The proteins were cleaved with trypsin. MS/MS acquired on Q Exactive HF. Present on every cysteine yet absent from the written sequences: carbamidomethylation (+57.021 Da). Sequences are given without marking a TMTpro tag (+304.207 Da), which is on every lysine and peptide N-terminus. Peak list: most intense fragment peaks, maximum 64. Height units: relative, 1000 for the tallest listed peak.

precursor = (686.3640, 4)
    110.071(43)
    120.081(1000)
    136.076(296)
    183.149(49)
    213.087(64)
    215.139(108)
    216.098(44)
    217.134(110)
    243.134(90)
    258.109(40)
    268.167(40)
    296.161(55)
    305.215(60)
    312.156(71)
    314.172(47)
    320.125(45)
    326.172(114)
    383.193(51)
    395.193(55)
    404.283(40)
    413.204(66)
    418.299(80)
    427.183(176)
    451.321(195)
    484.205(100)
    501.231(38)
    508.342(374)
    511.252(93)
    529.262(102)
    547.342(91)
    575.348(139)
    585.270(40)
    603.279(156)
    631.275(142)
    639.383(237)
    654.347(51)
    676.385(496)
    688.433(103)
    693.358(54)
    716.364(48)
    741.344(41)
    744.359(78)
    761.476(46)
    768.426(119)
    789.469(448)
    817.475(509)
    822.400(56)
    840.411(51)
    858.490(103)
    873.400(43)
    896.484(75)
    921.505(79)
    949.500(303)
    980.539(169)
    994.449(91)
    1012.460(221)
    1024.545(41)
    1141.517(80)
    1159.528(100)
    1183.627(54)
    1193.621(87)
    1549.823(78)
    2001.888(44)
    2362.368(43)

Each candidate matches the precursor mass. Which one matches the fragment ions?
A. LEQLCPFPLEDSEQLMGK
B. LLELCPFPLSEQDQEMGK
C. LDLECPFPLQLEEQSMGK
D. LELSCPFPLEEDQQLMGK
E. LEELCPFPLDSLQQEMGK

LEELCPFPLDSLQQEMGK, candidate E. b and y ions that find a matching peak: 5 for A, 6 for B, 4 for C, 5 for D and 13 for E.

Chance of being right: 0.99
Annotated peaks:
120.08  immonium F
215.14  int EL-CO
243.13  int EL
258.11  int QE
305.22  tag ion
326.17  int PLD
413.20  int PLDS
418.30  b1
451.32  y1
508.34  y2
547.34  b2
639.38  y3
654.35  int PLDSLQ
676.39  b3
761.48  a4
768.43  y4
789.47  b4
896.48  y5
921.51  a5
949.50  b5
1024.55  y6
1193.62  b7
1549.82  y11